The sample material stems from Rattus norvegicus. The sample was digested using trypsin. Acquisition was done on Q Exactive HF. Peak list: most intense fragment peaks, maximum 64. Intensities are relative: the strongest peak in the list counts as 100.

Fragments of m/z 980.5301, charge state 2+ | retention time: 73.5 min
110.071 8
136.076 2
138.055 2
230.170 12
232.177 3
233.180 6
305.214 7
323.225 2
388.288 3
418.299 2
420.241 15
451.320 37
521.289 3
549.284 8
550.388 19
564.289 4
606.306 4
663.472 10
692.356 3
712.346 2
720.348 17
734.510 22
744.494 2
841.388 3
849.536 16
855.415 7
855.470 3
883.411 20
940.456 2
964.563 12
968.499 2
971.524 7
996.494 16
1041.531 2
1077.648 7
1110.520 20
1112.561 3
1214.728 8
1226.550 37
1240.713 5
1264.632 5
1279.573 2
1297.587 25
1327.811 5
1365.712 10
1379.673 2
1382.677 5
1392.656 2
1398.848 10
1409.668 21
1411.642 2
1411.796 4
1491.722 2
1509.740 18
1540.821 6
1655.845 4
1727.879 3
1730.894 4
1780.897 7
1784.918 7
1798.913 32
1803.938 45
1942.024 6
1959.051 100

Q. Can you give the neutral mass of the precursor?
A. Neutral mass: 1959.046 Da; formula: (m/z − 1.00728) × 2.

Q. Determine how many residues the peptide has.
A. It has 12 residues.

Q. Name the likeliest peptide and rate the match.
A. {"[TMTpro]-DEGNYLDDALVK[TMTpro]": "high, 99%"}

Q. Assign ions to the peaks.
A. 451.32 y1 +K[TMTpro]; 550.39 y2 +V; 663.47 y3 +L; 734.51 y4 +A; 849.54 y5 +D; 964.56 y6 +D; 1077.65 y7 +L; 1240.71 y8 +Y; 1540.82 y11 +EGN; 420.24 b1 +[TMTpro]-D; 549.28 b2 +E; 606.31 b3 +G; 720.35 b4 +N; 883.41 b5 +Y; 996.49 b6 +L; 1226.55 b8 +DD; 1297.59 b9 +A; 1509.74 b11 +LV; 1279.57 b9-18; 1392.66 b10-18; 1491.72 b11-18; 521.29 a2; 692.36 a4; 855.42 a5; 968.50 a6; 971.52 parent-18^2; 136.08 immonium Y; 305.21 cleaved tag

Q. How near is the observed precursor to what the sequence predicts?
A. The m/z should be 980.5296 in theory, so the error is +0.5 ppm.

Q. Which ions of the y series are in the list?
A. y1, y2, y3, y4, y5, y6, y7, y8 and y11.

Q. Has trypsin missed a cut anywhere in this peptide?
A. Count: 0.

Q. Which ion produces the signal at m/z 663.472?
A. m/z 663.472 = y3; the last 3 residues (LVK), charge 1+.